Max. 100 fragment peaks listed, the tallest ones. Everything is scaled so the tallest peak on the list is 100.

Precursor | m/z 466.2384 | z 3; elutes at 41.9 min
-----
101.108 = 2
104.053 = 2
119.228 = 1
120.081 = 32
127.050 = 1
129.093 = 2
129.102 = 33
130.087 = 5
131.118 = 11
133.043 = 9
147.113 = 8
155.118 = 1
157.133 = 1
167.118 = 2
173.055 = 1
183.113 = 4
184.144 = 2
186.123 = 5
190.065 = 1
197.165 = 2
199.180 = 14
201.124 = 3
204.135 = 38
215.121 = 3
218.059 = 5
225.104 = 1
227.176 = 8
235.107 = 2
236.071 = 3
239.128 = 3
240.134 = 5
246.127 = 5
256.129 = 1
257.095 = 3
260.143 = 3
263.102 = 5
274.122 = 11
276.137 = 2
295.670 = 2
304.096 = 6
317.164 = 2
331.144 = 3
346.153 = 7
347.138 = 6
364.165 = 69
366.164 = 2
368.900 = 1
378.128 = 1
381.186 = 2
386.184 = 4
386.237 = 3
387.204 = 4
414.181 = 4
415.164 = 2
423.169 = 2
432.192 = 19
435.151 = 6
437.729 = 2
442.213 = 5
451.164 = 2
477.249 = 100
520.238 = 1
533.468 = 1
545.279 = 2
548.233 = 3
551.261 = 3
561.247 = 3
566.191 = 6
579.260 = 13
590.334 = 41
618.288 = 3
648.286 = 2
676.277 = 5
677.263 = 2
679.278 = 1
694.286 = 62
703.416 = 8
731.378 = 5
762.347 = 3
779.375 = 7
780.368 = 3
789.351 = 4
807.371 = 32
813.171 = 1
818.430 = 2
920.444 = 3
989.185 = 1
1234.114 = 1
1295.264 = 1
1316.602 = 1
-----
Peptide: KMGDFDLILC[Carbamidomethyl]GK
Certainty: near certain
Modifications: carbamidomethylation on C10
Molecular formula: C61H101N15O18S2
Calculated mass: 1395.6890 Da
Precursor error: +3.1 ppm
Explained intensity: 84%
Bond coverage: 10 of 11
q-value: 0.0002
Protein's organism: Anaerostipes caccae
Precursor neutral mass: 1395.693 Da
Fragment matches: 147.113 = y1 | 204.135 = y2 | 364.165 = y3 | 477.249 = y4 | 239.128 = y4^2 | 590.334 = y5 | 295.670 = y5^2 | 703.416 = y6 | 260.143 = b2 | 317.164 = b3 | 432.192 = b4 | 579.260 = b5 | 694.286 = b6 | 807.371 = b7 | 129.102 = y1-H2O | 130.087 = y1-NH3 | 186.123 = y2-H2O | 346.153 = y3-H2O | 347.138 = y3-NH3 | 414.181 = b4-H2O | 415.164 = b4-NH3 | 561.247 = b5-H2O | 676.277 = b6-H2O | 677.263 = b6-NH3 | 101.108 = a1 | 551.261 = a5 | 779.375 = a7 | 173.055 = internal-GD | 190.065 = internal-C[Carbamidomethyl]G-CO | 199.180 = internal-LI-CO | 218.059 = internal-C[Carbamidomethyl]G | 227.176 = internal-LI | 235.107 = internal-DF-CO | 246.127 = internal-LC[Carbamidomethyl]-CO | 263.102 = internal-DF | 274.122 = internal-LC[Carbamidomethyl] | 304.096 = internal-MGD | 331.144 = internal-LC[Carbamidomethyl]G | 378.128 = internal-DFD | 387.204 = internal-ILC[Carbamidomethyl] | 435.151 = internal-GDFD | 451.164 = internal-MGDF | 104.053 = immonium M | 120.081 = immonium F | 133.043 = immonium C(cam)

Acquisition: The study covers Anaerostipes caccae and Pseudoramibacter alactolyticus. Experimental condition: material: cells; time: mid-exponential phase. The proteins underwent trypsin digestion. Mass spectrometer Q Exactive, fragmentation HCD.